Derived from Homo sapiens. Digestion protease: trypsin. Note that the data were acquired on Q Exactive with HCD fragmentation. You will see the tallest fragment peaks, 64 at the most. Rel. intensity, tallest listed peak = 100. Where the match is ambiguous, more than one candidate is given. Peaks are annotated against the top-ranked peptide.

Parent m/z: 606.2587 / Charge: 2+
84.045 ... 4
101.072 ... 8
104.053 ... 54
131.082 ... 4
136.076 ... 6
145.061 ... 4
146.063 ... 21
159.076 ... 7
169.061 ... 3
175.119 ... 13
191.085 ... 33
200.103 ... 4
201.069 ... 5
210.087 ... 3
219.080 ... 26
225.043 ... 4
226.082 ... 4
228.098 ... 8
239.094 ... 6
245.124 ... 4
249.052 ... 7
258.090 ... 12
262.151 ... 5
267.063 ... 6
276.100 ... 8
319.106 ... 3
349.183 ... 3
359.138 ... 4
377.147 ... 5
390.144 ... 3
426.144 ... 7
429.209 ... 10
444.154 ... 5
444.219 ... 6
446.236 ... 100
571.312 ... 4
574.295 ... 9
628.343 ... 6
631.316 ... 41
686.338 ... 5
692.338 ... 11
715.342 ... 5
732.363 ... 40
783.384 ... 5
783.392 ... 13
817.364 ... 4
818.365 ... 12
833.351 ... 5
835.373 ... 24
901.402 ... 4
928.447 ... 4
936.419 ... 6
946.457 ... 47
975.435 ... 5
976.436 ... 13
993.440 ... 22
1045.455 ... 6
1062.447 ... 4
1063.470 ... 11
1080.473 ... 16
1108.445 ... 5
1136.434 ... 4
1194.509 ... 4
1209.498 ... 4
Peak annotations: 175.119 [y1]; 262.151 [y2]; 349.183 [y3]; 446.236 [y4]; 574.295 [y5]; 631.316 [y6]; 732.363 [y7]; 835.373 [y8]; 936.419 [y9]; 993.440 [y10]; 1080.473 [y11]; 219.080 [b2]; 276.100 [b3]; 377.147 [b4]; 245.124 [y2-NH3]; 429.209 [y4-NH3]; 715.342 [y7-NH3]; 817.364 [y8-H2O]; 975.435 [y10-H2O]; 201.069 [b2-H2O]; 258.090 [b3-H2O]; 359.138 [b4-H2O]; 191.085 [a2]; 131.082 [internal-GT-CO]; 145.061 [internal-SG]; 159.076 [internal-GT]; 390.144 [internal-CTGQ]; 84.045 [Imm-Q-NH3]; 101.072 [Imm-Q]; 104.053 [Imm-M]
Plausible peptides: {"MSGTCTGQPSSR": "99%"}
Species: Homo sapiens; Neutral mass: 1210.503 Da; Residues whose order the peaks leave open: none